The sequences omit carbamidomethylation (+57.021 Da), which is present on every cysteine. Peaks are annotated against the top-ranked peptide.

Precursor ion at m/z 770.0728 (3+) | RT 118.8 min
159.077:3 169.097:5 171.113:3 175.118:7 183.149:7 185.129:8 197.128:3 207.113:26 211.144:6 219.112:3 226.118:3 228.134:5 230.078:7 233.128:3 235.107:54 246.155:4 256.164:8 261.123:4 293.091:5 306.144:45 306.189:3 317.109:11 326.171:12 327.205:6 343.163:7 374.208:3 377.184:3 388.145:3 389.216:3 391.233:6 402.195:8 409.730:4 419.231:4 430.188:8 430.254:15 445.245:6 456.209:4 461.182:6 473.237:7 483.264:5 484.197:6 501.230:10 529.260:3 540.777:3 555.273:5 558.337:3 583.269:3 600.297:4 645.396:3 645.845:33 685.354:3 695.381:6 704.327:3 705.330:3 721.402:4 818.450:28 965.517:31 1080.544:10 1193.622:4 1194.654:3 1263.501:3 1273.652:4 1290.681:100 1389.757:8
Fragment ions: y_1 +R 175.118, y_5 558.337, y_6 +Y 721.402, y_7 +P 818.450, y_7^2 409.730, y_8 +F 965.517, y_8^2 483.264, y_9 +D 1080.544, y_9^2 540.777, y_10 +L 1193.622, y_11 +P 1290.681, y_11^2 645.845, y_12 +V 1389.757, y_12^2 695.381, b_2 +YA 235.107, b_3 +A 306.144, b_4 +L 419.231, y_11-NH3 1273.652, a_2 207.113, a_4 391.233, internal AS 159.077, internal PL-CO 183.149, internal AL 185.129, internal VP 197.128, internal PL 211.144, internal NL 228.134, internal DN 230.078, internal PY-CO 233.128, internal AAL 256.164, internal PY 261.123, internal SDN 317.109, internal PLD 326.171, internal NLV 327.205, internal DNL 343.163, internal ASDN 388.145, internal PYK 389.216, internal PLDF 473.237
Match: YAALASDNLVPLDFPYKPGTR
Confidence in the match: 0.99
PTMs: none
Formula: C107H162N26O31
Precursor mass error: +2.9 ppm
Backbone bonds with an ion: 12 of 20
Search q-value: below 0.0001
Species: Cupriavidus metallidurans

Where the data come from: The sample was obtained from Cupriavidus metallidurans CH34. Sample details: medium: Tris-buffered mineral salt medium with sodium gluconate. The enzyme used for digestion was trypsin. These are HCD spectra acquired on Orbitrap Exploris 480.